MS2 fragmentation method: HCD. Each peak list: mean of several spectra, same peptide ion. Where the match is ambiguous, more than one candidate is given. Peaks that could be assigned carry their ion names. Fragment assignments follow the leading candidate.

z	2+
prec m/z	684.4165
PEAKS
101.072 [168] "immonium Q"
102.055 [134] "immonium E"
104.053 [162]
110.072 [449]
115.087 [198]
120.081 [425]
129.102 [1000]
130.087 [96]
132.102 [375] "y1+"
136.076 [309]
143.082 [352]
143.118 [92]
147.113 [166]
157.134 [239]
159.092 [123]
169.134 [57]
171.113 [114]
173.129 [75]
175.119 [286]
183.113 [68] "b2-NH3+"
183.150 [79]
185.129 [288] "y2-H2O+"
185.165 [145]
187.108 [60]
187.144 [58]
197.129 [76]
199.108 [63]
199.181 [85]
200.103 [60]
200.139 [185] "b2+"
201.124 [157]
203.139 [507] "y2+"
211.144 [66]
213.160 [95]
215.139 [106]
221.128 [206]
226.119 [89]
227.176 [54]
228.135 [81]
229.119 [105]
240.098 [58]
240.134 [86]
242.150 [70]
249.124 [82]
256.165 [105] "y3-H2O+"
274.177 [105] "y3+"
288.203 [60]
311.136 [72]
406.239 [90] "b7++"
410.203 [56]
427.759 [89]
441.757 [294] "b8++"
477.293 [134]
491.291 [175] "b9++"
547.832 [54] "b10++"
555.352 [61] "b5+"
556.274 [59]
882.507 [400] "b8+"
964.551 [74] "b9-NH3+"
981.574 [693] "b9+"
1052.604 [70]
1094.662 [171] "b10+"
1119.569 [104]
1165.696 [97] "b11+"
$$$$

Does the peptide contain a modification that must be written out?
Modifications to report: none.

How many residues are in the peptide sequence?
The peptide has 13 residues.

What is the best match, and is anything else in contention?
{"AKLIEQQAVIAAL": "confident, 99%"}

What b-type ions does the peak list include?
b2, b5, b7, b8, b9, b10 and b11.

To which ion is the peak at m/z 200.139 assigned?
You are looking at b2+ at m/z 200.139, which corresponds to the first 2 residues (AK), charge 1+.

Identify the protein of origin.
Valine--tRNA ligase (valS, P07118), residues 939 to 951.